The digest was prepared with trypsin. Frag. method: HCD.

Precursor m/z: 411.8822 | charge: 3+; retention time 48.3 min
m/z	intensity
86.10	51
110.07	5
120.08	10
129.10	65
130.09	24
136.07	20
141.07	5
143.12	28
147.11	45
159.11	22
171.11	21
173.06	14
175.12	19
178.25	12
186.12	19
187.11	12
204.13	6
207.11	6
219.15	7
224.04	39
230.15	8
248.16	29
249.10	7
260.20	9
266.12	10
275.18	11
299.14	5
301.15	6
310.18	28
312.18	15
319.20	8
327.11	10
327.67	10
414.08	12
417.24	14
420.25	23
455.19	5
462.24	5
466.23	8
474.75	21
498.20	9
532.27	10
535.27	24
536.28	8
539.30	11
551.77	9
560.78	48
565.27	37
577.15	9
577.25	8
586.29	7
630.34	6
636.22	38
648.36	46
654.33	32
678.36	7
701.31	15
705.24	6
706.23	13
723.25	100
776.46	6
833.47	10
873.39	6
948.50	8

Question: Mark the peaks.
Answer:
ion	m/z
y1 +K	147.11
y2 +T	248.16
y3 +A	319.20
y4 +T	420.25
y5 +D	535.27
y6 +I	648.36
y7 +K	776.46
y8 +G	833.47
y8++	417.24
y9 +D	948.50
y9++	474.75
y10++ +D	532.27
y11++ +G	560.78
b2 +LG	171.11
b6	586.29
y1-H2O	129.10
y1-NH3	130.09
y2-H2O	230.15
y6-H2O	630.34
y11-H2O++	551.77
a2	143.12
int DGK	301.15
immonium L/I	86.10

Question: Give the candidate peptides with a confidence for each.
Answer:
* LGDDGKIDTATK (99%)

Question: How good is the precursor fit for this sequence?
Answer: The deviation from the calculated m/z of 411.8822 is -0.1 ppm.